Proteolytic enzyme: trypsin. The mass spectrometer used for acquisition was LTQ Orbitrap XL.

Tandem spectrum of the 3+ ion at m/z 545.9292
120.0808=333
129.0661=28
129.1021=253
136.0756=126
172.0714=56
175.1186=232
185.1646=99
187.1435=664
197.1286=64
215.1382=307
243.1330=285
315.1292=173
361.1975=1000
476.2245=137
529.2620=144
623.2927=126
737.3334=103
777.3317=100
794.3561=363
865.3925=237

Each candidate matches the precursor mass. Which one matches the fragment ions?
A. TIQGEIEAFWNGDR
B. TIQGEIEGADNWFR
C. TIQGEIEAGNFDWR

C, i.e. TIQGEIEAGNFDWR. b and y ions with a match: 5 for A, 5 for B and 9 for C.

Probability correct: 99%
Fragment assignments: 361.1975: y2, 187.1435: a2, 794.3561: y6, 120.0808: Imm-F, 215.1382: b2, 243.1330: EI internal, 865.3925: y7, 175.1186: y1, 315.1292: QGE internal, 529.2620: b5, 476.2245: y3, 623.2927: y4, 737.3334: y5, 777.3317: y6-NH3, 197.1286: b2-H2O, 172.0714: GN internal, 129.0661: AG internal